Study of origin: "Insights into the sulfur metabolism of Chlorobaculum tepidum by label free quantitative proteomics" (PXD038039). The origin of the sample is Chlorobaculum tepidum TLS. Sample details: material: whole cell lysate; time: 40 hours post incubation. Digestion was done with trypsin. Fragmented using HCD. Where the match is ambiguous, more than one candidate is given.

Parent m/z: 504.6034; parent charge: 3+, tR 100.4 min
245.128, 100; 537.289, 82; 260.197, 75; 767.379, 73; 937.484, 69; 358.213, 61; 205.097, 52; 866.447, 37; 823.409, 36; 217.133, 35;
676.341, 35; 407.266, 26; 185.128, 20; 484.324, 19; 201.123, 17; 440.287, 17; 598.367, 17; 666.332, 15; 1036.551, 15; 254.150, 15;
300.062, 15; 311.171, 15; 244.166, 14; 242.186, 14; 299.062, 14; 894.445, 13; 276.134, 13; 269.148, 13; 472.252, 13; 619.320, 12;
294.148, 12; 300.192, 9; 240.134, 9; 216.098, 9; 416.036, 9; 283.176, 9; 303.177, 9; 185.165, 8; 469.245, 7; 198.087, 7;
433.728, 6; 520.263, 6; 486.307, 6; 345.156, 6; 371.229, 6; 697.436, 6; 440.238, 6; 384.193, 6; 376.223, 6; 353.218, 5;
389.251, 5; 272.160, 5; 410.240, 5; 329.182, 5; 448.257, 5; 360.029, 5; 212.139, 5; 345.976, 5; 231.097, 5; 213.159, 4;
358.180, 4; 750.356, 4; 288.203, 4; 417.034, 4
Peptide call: FGASLVAVTEPHQR - 99%
Modifications: none; Share of listed intensity explained: 41%; Protein: 2-desacetyl-2-hydroxyethyl bacteriochlorophyllide A dehydrogenase (bchC, Q8KCJ7); Position in protein: 172-185; Organism: Chlorobaculum tepidum; Observed mass: 1510.788 Da
Peaks accounted for:
245.128, 100 (none); 537.289, 82 (y4); 260.197, 75 (none); 767.379, 73 (y6); 937.484, 69 (y8); 358.213, 61 (none); 205.097, 52 (b2); 866.447, 37 (y7); 823.409, 36 (none); 217.133, 35 (none);
676.341, 35 (none); 407.266, 26 (none); 185.128, 20 (none); 484.324, 19 (none); 201.123, 17 (none); 440.287, 17 (none); 598.367, 17 (none); 666.332, 15 (y5); 1036.551, 15 (y9); 254.150, 15 (int ASL-H2O);
300.062, 15 (none); 311.171, 15 (none); 244.166, 14 (none); 242.186, 14 (none); 299.062, 14 (none); 894.445, 13 (none); 276.134, 13 (b3); 269.148, 13 (y4 2+); 472.252, 13 (none); 619.320, 12 (none);
294.148, 12 (none); 300.192, 9 (int SLV); 240.134, 9 (none); 216.098, 9 (int GAS); 416.036, 9 (none); 283.176, 9 (none); 303.177, 9 (y2); 185.165, 8 (none); 469.245, 7 (y8 2+); 198.087, 7 (int GAS-H2O);
433.728, 6 (y7 2+); 520.263, 6 (y4-NH3); 486.307, 6 (none); 345.156, 6 (b4-H2O); 371.229, 6 (int ASLV); 697.436, 6 (none); 440.238, 6 (y3); 384.193, 6 (y6 2+); 376.223, 6 (none); 353.218, 5 (none);
389.251, 5 (none); 272.160, 5 (int ASL); 410.240, 5 (none); 329.182, 5 (int GASL); 448.257, 5 (none); 360.029, 5 (none); 212.139, 5 (none); 345.976, 5 (none); 231.097, 5 (none); 213.159, 4 (none);
358.180, 4 (none); 750.356, 4 (y6-NH3); 288.203, 4 (none); 417.034, 4 (none)
Likely interfering peptide: IAFGFGGNPK, charge 2, m/z 504.27; its peaks: 185.128 b2, 244.166 y2, 472.252 y5, 619.320 y6, 676.341 y7, 823.409 y8, 894.445 y9